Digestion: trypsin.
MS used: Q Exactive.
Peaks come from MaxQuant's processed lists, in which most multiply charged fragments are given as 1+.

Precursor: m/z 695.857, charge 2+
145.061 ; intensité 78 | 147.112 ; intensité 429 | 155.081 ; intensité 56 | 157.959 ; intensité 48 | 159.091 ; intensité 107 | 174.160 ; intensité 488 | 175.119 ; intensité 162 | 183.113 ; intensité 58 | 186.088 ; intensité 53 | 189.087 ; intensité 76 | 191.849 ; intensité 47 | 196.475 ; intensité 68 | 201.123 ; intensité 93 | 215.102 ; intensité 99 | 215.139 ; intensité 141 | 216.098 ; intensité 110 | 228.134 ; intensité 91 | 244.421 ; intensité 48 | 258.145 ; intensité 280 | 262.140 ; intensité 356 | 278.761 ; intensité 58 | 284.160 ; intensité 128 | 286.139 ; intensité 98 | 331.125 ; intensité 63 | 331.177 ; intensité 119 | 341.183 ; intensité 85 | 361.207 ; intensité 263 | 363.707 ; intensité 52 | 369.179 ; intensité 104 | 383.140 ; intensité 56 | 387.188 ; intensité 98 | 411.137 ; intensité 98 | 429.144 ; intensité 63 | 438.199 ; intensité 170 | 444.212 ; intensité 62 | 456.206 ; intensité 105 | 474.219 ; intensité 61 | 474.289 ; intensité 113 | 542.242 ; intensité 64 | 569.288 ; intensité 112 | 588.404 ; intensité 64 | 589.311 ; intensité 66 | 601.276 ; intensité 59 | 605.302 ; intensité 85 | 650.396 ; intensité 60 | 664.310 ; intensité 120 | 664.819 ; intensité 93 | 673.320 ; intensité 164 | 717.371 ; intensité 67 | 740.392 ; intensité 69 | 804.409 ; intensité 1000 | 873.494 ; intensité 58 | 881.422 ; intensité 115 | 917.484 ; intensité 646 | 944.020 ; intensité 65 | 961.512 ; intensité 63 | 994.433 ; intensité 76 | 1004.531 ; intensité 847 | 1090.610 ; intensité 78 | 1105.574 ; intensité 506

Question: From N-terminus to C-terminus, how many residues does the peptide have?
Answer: Peptide length = 13 residues.

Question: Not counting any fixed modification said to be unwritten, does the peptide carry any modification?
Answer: Yes - deamidation on N1.

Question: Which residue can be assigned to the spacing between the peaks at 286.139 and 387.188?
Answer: The difference is 101.049, which corresponds to threonine (T), residue mass 101.048.

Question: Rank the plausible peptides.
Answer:
1. N[Deamidated]GLTSISQDIVDK [0.98]

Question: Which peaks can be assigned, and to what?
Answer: 804.409 y7, 1004.531 y9, 917.484 y8, 1105.574 y10, 147.112 y1, 262.140 y2, 258.145 a3, 361.207 y3, 215.139 int LT, 474.289 y4, 569.288 b6-H2O, 216.098 int SQ, 456.206 b5-H2O, 369.179 b4-H2O, 215.102 int VD, 286.139 b3, 387.188 b4, 201.123 int SI, 145.061 a2, 189.087 int TS, 717.371 y6, 589.311 y5, 331.125 int SQD, 474.219 b5, 183.113 int SI-H2O